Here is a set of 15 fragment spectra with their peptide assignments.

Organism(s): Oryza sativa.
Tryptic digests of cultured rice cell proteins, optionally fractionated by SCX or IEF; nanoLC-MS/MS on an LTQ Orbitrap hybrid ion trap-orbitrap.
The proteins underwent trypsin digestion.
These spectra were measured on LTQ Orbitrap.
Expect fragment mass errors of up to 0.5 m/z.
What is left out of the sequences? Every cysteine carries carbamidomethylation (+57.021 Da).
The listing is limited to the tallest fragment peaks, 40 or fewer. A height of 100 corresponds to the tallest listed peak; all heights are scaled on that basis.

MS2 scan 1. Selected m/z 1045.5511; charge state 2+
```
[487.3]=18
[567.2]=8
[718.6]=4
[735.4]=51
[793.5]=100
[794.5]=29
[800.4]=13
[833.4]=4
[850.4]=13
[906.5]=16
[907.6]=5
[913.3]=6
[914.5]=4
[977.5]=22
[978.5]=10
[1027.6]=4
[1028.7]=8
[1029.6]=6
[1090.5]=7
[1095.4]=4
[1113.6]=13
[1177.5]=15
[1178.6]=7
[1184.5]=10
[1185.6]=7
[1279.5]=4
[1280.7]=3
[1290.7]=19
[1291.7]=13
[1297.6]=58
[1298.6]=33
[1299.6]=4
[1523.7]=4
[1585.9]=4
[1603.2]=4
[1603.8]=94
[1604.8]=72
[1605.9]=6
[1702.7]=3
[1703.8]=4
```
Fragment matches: 793.5 (y7) | 906.5 (y8) | 977.5 (y9) | 1090.5 (y10) | 1177.5 (y11) | 1290.7 (y12) | 1603.8 (y15) | 487.3 (b5) | 800.4 (b8) | 913.3 (b9) | 1113.6 (b11) | 1184.5 (b12) | 1297.6 (b13) | 1523.7 (b15) | 1585.9 (y15-H2O) | 1279.5 (b13-H2O) | 794.5 (y7 iso1) | 907.6 (y8 iso1) | 914.5 (b9 iso1) | 978.5 (y9 iso1) | 1178.6 (y11 iso1) | 1185.6 (b12 iso1) | 1291.7 (y12 iso1) | 1298.6 (b13 iso1) | 1604.8 (y15 iso1)
Peptide call: GKAMVPTDLSIAIPEGTYAR (confidence 90%)

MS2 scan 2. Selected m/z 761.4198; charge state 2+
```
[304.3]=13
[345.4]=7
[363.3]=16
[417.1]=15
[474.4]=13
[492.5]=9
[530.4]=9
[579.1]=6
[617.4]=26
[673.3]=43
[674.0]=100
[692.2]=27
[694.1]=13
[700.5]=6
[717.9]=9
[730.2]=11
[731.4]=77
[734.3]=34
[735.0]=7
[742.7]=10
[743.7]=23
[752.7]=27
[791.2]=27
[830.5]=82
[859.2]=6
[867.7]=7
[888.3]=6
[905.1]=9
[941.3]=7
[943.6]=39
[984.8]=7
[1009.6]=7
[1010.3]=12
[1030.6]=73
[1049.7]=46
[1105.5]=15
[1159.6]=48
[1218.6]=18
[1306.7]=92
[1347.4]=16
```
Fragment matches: 304.3 (y2) | 417.1 (y3) | 530.4 (y4) | 617.4 (y5) | 731.4 (y6) | 830.5 (y7) | 943.6 (y8) | 1030.6 (y9) | 1159.6 (y10) | 1306.7 (y11) | 717.9 (y12++) | 363.3 (b3) | 492.5 (b4) | 579.1 (b5) | 692.2 (b6) | 791.2 (b7) | 1105.5 (b10) | 1218.6 (b11) | 345.4 (b3-H2O) | 888.3 (b8-NH3)
Peptide call: SKFESLVNSLIER (confidence 99%)

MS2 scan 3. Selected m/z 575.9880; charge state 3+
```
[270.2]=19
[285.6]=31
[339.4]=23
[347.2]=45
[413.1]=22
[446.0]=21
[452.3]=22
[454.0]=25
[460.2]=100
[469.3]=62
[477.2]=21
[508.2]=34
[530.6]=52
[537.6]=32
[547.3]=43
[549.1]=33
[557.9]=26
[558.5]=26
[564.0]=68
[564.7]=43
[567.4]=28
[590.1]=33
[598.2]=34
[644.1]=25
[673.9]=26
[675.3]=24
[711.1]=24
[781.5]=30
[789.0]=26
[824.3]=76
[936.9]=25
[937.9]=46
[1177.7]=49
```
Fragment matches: 460.2 (y5) | 547.3 (y6) | 675.3 (y8) | 508.2 (y11++) | 564.7 (y12++) | 598.2 (b5) | 824.3 (b7) | 469.3 (b8++) | 590.1 (b11++) | 781.5 (b16-H2O++)
Peptide call: LDQLQLLLNGASANGAK (confidence 90%)

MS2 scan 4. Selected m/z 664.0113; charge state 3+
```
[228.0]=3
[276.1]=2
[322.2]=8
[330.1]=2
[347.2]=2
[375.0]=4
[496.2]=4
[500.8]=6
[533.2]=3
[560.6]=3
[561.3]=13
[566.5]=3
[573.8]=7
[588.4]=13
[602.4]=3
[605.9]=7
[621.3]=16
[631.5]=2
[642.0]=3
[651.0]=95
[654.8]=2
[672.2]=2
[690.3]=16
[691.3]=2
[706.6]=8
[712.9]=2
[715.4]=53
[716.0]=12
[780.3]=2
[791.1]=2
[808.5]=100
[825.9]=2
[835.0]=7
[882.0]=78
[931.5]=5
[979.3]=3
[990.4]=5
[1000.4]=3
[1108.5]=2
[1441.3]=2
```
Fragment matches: 322.2 (y2) | 780.3 (y6) | 990.4 (y8) | 496.2 (y8++) | 573.8 (y9++) | 602.4 (y10++) | 651.0 (y11++) | 715.4 (y12++) | 808.5 (y13++) | 882.0 (y14++) | 588.4 (y14+++) | 931.5 (y15++) | 621.3 (y15+++) | 228.0 (b3) | 375.0 (b4) | 561.3 (b5) | 690.3 (b6) | 1000.4 (b9) | 500.8 (b9++) | 605.9 (b11++) | 712.9 (b13++) | 835.0 (b15++) | 642.0 (y11-H2O++) | 706.6 (y12-H2O++) | 672.2 (b6-H2O) | 347.2 (a4) | 691.3 (b6 iso1)
Peptide call: GAVFWEPGRPLTLEDFR (confidence 99%)

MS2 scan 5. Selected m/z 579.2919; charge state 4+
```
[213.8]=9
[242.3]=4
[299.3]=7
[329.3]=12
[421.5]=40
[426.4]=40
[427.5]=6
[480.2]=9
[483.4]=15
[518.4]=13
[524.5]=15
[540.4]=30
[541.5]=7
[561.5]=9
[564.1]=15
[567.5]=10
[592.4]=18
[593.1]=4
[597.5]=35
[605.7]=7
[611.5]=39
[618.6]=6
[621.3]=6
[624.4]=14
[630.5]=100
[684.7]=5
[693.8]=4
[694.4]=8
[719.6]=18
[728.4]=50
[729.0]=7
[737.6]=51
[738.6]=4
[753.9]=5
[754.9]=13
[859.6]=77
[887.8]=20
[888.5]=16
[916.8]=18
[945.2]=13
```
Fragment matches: 329.3 (y3) | 426.4 (y4) | 213.8 (y4++) | 483.4 (y5) | 242.3 (y5++) | 540.4 (y6) | 597.5 (y7) | 421.5 (y9++) | 693.8 (b12++) | 737.6 (b13++) | 524.5 (b14+++) | 859.6 (b15++) | 592.4 (b16+++) | 916.8 (b17++) | 611.5 (b17+++) | 945.2 (b18++) | 630.5 (b18+++) | 427.5 (y4 iso1) | 541.5 (y6 iso1)
Peptide call: VESEKHIDFSLTSPFGGGPPGR (confidence 90%)

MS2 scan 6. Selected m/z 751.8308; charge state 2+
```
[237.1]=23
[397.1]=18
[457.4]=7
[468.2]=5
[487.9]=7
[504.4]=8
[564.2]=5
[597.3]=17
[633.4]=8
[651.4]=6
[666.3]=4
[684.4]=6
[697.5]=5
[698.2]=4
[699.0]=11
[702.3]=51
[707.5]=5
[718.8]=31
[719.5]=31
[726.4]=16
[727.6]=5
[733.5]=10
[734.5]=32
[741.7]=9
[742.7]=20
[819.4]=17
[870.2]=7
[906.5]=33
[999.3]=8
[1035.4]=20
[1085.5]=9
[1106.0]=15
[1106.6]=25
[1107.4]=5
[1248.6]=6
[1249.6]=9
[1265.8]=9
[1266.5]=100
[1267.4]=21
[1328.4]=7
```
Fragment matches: 504.4 (y4) | 633.4 (y5) | 819.4 (y7) | 906.5 (y8) | 1035.4 (y9) | 1106.6 (y10) | 1266.5 (y11) | 702.3 (y12++) | 237.1 (b2) | 397.1 (b3) | 468.2 (b4) | 597.3 (b5) | 684.4 (b6) | 870.2 (b8) | 999.3 (b9) | 1328.4 (b12) | 1248.6 (y11-H2O) | 1249.6 (y11-NH3) | 666.3 (b6-H2O) | 742.7 (parent-H2O++) | 1107.4 (y10 iso1) | 1267.4 (y11 iso1)
Peptide call: VHCAESGEESLER (confidence 99%)

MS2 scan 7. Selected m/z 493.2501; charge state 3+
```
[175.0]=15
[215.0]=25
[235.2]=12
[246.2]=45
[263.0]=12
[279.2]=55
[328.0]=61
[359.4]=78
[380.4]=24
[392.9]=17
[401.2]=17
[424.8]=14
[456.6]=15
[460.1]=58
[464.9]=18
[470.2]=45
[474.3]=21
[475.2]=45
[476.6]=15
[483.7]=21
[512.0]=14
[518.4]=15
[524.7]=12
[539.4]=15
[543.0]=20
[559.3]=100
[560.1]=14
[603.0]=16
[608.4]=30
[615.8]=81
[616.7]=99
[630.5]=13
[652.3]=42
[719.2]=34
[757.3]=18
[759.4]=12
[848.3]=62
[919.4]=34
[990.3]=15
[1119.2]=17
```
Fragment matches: 175.0 (y1) | 246.2 (y2) | 359.4 (y3) | 559.3 (y5) | 630.5 (y6) | 759.4 (y7) | 380.4 (y7++) | 543.0 (y10++) | 608.4 (y11++) | 263.0 (b2) | 719.2 (b6) | 848.3 (b7) | 424.8 (b7++) | 919.4 (b8) | 460.1 (b8++) | 990.3 (b9) | 1119.2 (b10) | 616.7 (b11++) | 652.3 (b12++) | 235.2 (a2) | 560.1 (y5 iso1)
Peptide call: YVMPVEEAAELAR (confidence 99%)

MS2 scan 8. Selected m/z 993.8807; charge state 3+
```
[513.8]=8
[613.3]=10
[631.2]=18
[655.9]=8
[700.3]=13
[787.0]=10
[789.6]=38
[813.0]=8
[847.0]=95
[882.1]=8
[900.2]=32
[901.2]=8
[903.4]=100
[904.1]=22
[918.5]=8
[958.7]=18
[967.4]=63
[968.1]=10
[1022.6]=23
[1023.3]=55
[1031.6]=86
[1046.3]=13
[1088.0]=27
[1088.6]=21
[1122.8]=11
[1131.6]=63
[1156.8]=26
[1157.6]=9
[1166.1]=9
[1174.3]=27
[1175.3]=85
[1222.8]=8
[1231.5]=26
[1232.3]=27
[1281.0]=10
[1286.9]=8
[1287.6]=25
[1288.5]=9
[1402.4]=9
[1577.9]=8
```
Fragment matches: 513.8 (y9++) | 655.9 (y12++) | 789.6 (y15++) | 847.0 (y16++) | 903.4 (y17++) | 967.4 (y18++) | 1031.6 (y19++) | 1088.0 (y20++) | 1131.6 (y21++) | 1175.3 (y22++) | 1231.5 (y23++) | 1281.0 (y24++) | 631.2 (b6) | 918.5 (b9) | 1046.3 (b10) | 1174.3 (b11) | 1287.6 (b12) | 1402.4 (b13) | 1022.6 (y19-H2O++) | 1166.1 (y22-H2O++) | 613.3 (b6-H2O) | 700.3 (b7-H2O) | 900.2 (b9-H2O) | 901.2 (b9-H2O iso1) | 1288.5 (b12 iso1)
Peptide call: TAVFVLSSLQQIDPVAGQVGALVLCHTR (confidence 90%)

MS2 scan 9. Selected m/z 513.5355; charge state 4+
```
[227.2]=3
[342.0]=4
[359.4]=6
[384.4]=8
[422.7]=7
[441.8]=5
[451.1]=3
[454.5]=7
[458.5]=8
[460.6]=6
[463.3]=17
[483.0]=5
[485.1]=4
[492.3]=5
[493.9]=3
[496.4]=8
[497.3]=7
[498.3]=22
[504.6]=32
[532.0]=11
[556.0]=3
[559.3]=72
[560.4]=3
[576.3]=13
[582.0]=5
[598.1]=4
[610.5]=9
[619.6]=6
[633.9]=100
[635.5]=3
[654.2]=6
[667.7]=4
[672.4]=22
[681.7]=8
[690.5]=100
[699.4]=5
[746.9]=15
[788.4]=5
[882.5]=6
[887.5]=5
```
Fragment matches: 359.4 (y3) | 458.5 (y4) | 559.3 (y5) | 672.4 (y6) | 463.3 (b8++) | 576.3 (b10++) | 633.9 (b11++) | 690.5 (b12++) | 746.9 (b13++) | 498.3 (b13+++) | 532.0 (b14+++) | 560.4 (y5 iso1)
Peptide call: RGGFKDTYPEDLLTVVLK (confidence 99%)

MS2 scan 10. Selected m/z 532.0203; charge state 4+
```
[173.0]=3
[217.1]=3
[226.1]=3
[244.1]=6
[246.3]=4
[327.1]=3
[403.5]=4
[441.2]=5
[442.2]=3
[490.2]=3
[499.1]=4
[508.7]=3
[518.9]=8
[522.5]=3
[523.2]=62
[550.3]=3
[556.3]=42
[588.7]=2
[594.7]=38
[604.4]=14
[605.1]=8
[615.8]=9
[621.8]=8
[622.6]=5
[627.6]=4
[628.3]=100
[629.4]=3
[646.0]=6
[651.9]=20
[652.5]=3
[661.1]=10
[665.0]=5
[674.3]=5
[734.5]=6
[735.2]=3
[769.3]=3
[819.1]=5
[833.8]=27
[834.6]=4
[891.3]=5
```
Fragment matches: 246.3 (y2) | 523.2 (y9++) | 604.4 (y10++) | 661.1 (y11++) | 734.5 (y12++) | 833.8 (y14++) | 556.3 (y14+++) | 891.3 (y15++) | 594.7 (y15+++) | 628.3 (y16+++) | 173.0 (b2) | 244.1 (b3) | 226.1 (b3-H2O) | 327.1 (b4-H2O) | 651.9 (y17+++ or y11-H2O++)
Peptide call: DGATDPTFLYFSHGLKEVK (confidence 99%)

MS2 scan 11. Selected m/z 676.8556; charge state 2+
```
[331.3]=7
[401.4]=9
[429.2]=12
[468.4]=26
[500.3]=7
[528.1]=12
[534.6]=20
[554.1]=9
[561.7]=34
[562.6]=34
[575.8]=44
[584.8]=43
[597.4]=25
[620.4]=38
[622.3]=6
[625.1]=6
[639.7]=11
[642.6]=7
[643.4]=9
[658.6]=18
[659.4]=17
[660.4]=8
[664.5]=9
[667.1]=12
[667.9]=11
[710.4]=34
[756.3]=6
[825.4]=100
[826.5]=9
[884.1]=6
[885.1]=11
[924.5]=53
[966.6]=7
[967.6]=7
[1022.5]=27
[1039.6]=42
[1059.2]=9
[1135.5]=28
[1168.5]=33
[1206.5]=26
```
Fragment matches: 331.3 (y3) | 468.4 (y4) | 597.4 (y5) | 710.4 (y6) | 825.4 (y7) | 924.5 (y8) | 1039.6 (y9) | 1168.5 (y10) | 584.8 (y10++) | 620.4 (y11++) | 429.2 (b4) | 528.1 (b5) | 643.4 (b6) | 756.3 (b7) | 885.1 (b8) | 1022.5 (b9) | 1135.5 (b10) | 1206.5 (b11) | 625.1 (b6-H2O) | 401.4 (a4) | 500.3 (a5) | 826.5 (y7 iso1)
Peptide call: LAEDVDLEHIAK (confidence 99%)

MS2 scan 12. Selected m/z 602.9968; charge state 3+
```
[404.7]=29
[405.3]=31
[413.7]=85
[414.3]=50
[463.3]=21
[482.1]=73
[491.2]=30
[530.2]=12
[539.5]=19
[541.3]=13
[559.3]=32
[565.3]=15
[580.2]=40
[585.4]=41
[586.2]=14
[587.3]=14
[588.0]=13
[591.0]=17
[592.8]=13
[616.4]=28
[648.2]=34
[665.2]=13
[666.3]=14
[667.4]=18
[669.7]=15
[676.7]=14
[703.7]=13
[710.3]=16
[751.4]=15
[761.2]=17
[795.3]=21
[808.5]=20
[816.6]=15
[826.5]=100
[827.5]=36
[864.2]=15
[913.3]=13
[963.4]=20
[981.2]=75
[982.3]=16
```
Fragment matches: 559.3 (y5) | 616.4 (y6) | 826.5 (y8) | 413.7 (y8++) | 463.3 (y9++) | 580.2 (y11++) | 648.2 (b6) | 795.3 (b7) | 491.2 (b9++) | 703.7 (b14++) | 963.4 (b9-H2O) | 482.1 (b9-H2O++) | 587.3 (b11-H2O++) | 751.4 (b15-H2O++) | 827.5 (y8 iso1)
Peptide call: YEGGQIFSVPLGGTILR (confidence 90%)

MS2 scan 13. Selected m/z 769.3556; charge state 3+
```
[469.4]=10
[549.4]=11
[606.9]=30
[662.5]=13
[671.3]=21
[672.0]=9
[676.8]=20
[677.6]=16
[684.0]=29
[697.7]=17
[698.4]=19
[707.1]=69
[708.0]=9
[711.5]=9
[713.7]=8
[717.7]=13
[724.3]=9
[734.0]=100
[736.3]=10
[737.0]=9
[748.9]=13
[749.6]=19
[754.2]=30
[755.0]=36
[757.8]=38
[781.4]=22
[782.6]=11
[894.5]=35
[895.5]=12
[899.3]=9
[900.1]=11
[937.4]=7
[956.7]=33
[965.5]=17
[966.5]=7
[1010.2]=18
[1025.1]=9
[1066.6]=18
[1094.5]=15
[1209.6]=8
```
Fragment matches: 724.3 (y5) | 781.4 (y6) | 894.5 (y7) | 965.5 (y8) | 1094.5 (y9) | 1209.6 (y10) | 754.2 (y12++) | 899.3 (y15++) | 956.7 (y16++) | 1025.1 (y17++) | 684.0 (y17+++) | 937.4 (b9) | 469.4 (b9++) | 549.4 (b10++) | 606.9 (b11++) | 671.3 (b12++) | 707.1 (b13++) | 1010.2 (b18++) | 662.5 (b12-H2O++) | 711.5 (b19+++ or y18-H2O+++) | 1066.6 (b19++ or y18-H2O++) | 782.6 (y6 iso1) | 895.5 (y7 iso1) | 966.5 (y8 iso1)
Peptide call: VGTHNGSFHCDEALGCYLIR (confidence 99%)

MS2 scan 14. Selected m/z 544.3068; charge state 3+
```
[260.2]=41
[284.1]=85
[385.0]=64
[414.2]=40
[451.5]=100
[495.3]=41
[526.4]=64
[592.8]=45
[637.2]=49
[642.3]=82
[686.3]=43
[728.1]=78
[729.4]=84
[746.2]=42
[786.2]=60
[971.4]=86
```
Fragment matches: 260.2 (y2) | 642.3 (y6) | 729.4 (y7) | 746.2 (b7) | 451.5 (b9++) | 495.3 (b10++) | 686.3 (b14++) | 414.2 (b8-H2O++) | 637.2 (y13++ or b13++)
Peptide call: LPFDDASVGSVLAVIK (confidence 90%)

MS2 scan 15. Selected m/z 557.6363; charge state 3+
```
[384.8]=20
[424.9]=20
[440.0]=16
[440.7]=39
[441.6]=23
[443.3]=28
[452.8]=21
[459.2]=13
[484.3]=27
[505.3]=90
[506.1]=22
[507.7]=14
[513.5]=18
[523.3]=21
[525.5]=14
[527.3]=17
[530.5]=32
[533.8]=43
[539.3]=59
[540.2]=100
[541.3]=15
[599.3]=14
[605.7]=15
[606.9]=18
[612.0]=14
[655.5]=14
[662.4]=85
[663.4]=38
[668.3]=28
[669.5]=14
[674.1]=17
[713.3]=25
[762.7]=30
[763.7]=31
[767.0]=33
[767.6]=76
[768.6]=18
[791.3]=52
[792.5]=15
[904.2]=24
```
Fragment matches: 662.4 (y6) | 791.3 (y7) | 452.8 (y8++) | 767.6 (y14++) | 540.2 (b5) | 440.7 (b8++) | 505.3 (b9++) | 533.8 (b10++) | 599.3 (b11++) | 713.3 (b13++) | 762.7 (b14++) | 668.3 (b6 or y12++) | 541.3 (b5 iso1) | 663.4 (y6 iso1) | 792.5 (y7 iso1)
Peptide call: HVVFGQVIEGMDIVK (confidence 99%)